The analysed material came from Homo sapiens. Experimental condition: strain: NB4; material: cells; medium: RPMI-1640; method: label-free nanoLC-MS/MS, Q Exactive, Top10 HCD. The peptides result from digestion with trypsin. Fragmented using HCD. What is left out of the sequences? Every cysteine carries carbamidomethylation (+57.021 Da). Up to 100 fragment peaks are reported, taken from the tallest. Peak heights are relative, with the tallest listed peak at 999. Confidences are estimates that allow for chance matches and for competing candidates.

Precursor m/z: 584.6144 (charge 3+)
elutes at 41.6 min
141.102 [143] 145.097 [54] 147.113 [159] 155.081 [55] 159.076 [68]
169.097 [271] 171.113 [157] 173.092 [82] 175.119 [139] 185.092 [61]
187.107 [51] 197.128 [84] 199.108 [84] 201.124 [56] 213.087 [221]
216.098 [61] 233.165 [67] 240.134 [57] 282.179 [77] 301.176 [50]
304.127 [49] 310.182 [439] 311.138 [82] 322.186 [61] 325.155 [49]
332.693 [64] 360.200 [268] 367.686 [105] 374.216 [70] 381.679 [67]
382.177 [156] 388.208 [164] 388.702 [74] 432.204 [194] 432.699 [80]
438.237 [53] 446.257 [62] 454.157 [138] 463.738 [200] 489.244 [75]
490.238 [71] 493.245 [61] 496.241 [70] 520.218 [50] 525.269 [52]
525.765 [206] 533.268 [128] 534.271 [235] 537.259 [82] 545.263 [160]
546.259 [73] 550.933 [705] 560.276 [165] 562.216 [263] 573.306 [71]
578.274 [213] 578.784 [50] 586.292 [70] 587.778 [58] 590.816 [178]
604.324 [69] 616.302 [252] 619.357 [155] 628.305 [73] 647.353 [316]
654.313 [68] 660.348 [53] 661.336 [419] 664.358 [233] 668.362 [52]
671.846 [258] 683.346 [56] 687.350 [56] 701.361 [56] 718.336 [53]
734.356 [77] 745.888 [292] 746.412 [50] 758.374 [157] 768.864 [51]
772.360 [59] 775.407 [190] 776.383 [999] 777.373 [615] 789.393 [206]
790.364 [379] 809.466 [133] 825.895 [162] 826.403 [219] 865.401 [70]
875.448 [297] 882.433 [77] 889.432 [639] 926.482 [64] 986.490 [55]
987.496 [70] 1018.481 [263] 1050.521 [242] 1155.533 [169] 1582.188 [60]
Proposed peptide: TPGNNLHEVETAQ[Deamidated]GQR
P(correct): 0.98
Mods: deamidation on Q13
Formula: C71H114N24O28
Monoisotopic mass: 1750.8234 Da
Error: -1.2 ppm
Intensity explained: 35%
Backbone bonds with an ion: 11 of 15
Precursor neutral mass: 1750.821 Da
Peak assignments: 171.113 is a2, 175.119 is y1, 199.108 is b2, 360.200 is y3, 367.686 is b7(2+), 432.204 is b8(2+), 489.244 is y4, 537.259 is b10-H2O(2+), 546.259 is b10(2+), 550.933 is y15(3+), 560.276 is y5, 578.274 is y10(2+), 587.778 is b11-H2O(2+), 661.336 is y6, 734.356 is b7, 768.864 is y14-NH3(2+), 772.360 is y7-H2O, 777.373 is y14(2+), 790.364 is y7, 825.895 is y15(2+), 826.403 is y15(2+) isotope, 889.432 is y8, 1018.481 is y9, 1155.533 is y10